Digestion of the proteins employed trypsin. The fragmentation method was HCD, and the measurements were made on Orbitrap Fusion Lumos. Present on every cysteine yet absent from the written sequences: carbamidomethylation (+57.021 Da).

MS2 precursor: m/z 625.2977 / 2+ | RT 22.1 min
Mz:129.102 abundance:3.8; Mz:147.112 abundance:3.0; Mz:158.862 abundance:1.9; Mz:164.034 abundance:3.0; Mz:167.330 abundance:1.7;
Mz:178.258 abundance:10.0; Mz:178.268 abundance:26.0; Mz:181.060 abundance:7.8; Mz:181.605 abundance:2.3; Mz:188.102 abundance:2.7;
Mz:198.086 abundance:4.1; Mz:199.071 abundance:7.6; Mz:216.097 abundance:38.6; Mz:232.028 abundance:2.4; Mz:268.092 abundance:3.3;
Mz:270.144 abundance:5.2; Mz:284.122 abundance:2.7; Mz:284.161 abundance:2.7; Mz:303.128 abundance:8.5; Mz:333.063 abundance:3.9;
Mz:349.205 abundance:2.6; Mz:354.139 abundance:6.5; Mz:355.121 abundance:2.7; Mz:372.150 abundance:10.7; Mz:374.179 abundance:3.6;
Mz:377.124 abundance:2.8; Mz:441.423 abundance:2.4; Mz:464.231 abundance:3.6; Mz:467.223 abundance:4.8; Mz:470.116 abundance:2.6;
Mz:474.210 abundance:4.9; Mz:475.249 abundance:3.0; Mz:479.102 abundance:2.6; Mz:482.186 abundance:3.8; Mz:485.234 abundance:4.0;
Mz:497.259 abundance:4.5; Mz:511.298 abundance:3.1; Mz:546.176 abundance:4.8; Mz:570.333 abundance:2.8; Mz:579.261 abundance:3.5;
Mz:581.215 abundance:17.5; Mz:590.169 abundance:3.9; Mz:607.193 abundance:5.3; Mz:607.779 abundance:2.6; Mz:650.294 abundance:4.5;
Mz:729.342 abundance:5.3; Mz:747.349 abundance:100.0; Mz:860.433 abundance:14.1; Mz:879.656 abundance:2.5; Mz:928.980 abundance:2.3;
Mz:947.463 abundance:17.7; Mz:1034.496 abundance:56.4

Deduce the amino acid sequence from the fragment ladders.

Taking the precursor at m/z 625.2977 with its charge of 2+, we get a neutral mass of 1248.581 Da.

y series, read from the C-terminus, beginning at water plus a proton (19.018):
y1 147.112: +128.094 = K
y3 349.205: +202.093 = a gap (could be A + M, or T + T, in either order)
y4 464.231: +115.026 = D
y5 579.261: +115.030 = D
y6 650.294: +71.033 = A
y7 747.349: +97.055 = P
y8 860.433: +113.084 = L/I
y9 947.463: +87.030 = S
y10 1034.496: +87.033 = S
What remains between the final y ion and the whole peptide (MH+)? 215.09 = a gap (could be N + T, or Q + S, in either order)

b-ion ladder, read starting at the N-terminus, from a single proton (1.007):
b2 216.097: +215.090 = a gap (could be N + T, or Q + S, in either order)
b3 303.128: +87.031 = S

Putting the steps together: [gap 215.090]SSLPADD[gap 202.093]K. This is not a full sequence. Any L could be I.

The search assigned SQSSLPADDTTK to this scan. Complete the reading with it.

- SQ: calculated 215.091, observed 215.090
- TT: calculated 202.095, observed 202.093
Total: 1248.583 Da calculated, 1248.581 Da from the precursor.

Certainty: firm
Marked peaks:
  129.102 y1-H2O+
  147.112 y1+
  188.102 a2+
  198.086 b2-H2O+
  199.071 b2-NH3+
  216.097 b2+
  284.122 int. PAD
  303.128 b3+
  349.205 y3+
  372.150 b4-H2O+
  374.179 y7++
  464.231 y4+
  485.234 b5-H2O+
  579.261 y5+
  650.294 y6+
  729.342 y7-H2O+
  747.349 y7+
  860.433 y8+
  947.463 y9+
  1034.496 y10+